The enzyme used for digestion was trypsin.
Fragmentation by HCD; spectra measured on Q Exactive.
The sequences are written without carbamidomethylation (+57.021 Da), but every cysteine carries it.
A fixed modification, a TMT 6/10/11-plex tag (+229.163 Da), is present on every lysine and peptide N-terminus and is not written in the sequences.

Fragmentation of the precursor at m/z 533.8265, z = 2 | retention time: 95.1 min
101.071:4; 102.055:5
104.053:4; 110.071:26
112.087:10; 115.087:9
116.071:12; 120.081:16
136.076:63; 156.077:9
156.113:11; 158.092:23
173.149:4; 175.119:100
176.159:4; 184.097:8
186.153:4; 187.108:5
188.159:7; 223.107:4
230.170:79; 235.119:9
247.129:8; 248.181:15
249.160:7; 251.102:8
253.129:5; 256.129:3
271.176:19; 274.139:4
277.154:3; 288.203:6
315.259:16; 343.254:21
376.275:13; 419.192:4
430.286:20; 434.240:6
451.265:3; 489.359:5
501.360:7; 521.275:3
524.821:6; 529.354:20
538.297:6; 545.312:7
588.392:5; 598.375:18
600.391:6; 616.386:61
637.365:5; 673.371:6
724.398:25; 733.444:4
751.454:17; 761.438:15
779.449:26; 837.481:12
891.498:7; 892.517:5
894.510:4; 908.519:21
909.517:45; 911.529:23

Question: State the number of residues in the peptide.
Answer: Residue count: 7.

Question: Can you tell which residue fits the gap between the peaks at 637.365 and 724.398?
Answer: Spacing 87.033 -> serine (S), residue mass 87.032.

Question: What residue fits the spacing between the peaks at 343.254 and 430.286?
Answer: Taking the difference yields 87.032, in agreement with serine (S), residue mass 87.032.

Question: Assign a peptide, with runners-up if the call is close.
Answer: LSVSYLR
Chance of being right: 99%

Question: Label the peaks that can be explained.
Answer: 112.087 is immonium R-17; 136.076 is immonium Y; 158.092 is y1-17; 175.119 is y1; 187.108 is SV internal; 223.107 is SY-28 internal; 230.170 is intact tag; 249.160 is YL-28 internal; 251.102 is SY internal; 256.129 is SVS-18 internal; 271.176 is y2-17; 274.139 is SVS internal; 277.154 is YL internal; 288.203 is y2; 315.259 is a1; 343.254 is b1; 430.286 is b2; 434.240 is y3-17; 451.265 is y3; 501.360 is a3; 521.275 is y4-17; 524.821 is prec-18^2; 529.354 is b3; 538.297 is y4; 588.392 is a4; 598.375 is b4-18; 616.386 is b4; 637.365 is y5; 724.398 is y6; 751.454 is a5; 761.438 is b5-18; 779.449 is b5

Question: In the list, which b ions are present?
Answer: b1, b2, b3, b4 and b5.

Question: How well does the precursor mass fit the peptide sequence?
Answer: m/z calculated: 533.8265. Resulting error: -0.1 ppm.

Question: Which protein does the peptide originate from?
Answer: Aryl hydrocarbon receptor repressor (Ahrr, Q3U1U7), residues 70 to 76; the same sequence is also encoded elsewhere (other genes: 2).